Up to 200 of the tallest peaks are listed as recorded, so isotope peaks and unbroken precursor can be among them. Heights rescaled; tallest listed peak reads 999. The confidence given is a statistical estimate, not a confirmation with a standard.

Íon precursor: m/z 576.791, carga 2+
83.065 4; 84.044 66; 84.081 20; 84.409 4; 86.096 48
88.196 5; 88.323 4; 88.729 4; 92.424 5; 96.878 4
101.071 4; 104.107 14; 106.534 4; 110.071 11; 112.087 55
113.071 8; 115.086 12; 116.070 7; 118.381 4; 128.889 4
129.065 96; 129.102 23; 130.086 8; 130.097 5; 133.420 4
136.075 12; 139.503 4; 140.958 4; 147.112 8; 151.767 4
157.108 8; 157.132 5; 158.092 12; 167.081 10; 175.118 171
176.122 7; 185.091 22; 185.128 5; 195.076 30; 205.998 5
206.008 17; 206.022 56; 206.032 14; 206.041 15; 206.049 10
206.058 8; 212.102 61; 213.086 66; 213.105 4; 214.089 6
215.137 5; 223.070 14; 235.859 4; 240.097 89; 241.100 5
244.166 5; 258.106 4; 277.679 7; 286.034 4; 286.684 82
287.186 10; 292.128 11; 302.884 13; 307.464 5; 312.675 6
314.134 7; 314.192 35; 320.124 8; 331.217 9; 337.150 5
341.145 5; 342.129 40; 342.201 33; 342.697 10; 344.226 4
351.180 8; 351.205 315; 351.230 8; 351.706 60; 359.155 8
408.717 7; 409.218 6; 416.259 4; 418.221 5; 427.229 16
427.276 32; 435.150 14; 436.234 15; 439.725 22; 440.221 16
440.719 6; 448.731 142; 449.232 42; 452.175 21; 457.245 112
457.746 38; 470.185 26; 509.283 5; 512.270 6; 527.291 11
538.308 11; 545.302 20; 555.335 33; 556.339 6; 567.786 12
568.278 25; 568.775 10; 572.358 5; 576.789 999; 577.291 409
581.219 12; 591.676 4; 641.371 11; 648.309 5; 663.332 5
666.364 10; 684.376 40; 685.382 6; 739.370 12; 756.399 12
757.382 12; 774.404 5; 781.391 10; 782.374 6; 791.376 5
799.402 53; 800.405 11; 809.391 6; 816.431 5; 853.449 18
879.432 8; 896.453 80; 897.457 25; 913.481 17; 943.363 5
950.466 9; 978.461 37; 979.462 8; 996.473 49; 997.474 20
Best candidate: [-17.0265]-QQPDEQLRR
Est. probability: 99%
PTMs: cyclisation to pyroglutamate on the N-terminus
Elemental formula: C47H77N17O17
Share of listed intensity explained: 80%
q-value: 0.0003
Taxon: Mus musculus
Precursor neutral mass: 1151.567 Da
Fragment ions:
175.118 y1 +R
331.217 y2 +R
572.358 y4 +QL
286.684 y4++
351.205 y5++ +E
816.431 y6 +D
408.717 y6++
913.481 y7 +P
457.245 y7++
240.097 b2 +[-17.0265]-QQ
337.150 b3 +P
452.175 b4 +D
581.219 b5 +E
978.461 b8 +QLR
157.108 y1-H2O
158.092 y1-NH3
314.192 y2-NH3
427.276 y3-NH3
555.335 y4-NH3
684.376 y5-NH3
342.201 y5-H2O++
799.402 y6-NH3
896.453 y7-NH3
448.731 y7-NH3++
512.270 y8-H2O++
223.070 b2-NH3
320.124 b3-NH3
435.150 b4-NH3
84.044 a1
212.102 a2
950.466 a8
567.786 precursor-H2O++
568.278 precursor-NH3++
576.789 precursor++
185.091 internal PD-CO
213.086 internal PD
258.106 internal EQ
341.145 internal QPD
342.129 internal PDE
470.185 internal QPDE
527.291 internal EQLR
739.370 internal PDEQLR
86.096 Imm-L/I
101.071 Imm-Q
112.087 Imm-R-NH3
176.122 y1 isotope
213.105 a2 isotope
214.089 internal PD isotope
241.100 b2 isotope
287.186 y4++ isotope
351.706 y5++ isotope
409.218 y6++ isotope
449.232 y7-NH3++ isotope
457.746 y7++ isotope
556.339 y4-NH3 isotope
568.775 precursor-NH3++ isotope
577.291 precursor++ isotope
685.382 y5-NH3 isotope
800.405 y6-NH3 isotope
897.457 y7-NH3 isotope
979.462 b8 isotope

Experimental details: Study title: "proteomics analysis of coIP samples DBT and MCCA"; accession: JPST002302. The specimen is from Mus musculus. Sample conditions: genotype: wild type; treatment: anti-DBT antibody pull-down. The proteins were cleaved with trypsin. Setup: Q Exactive, HCD.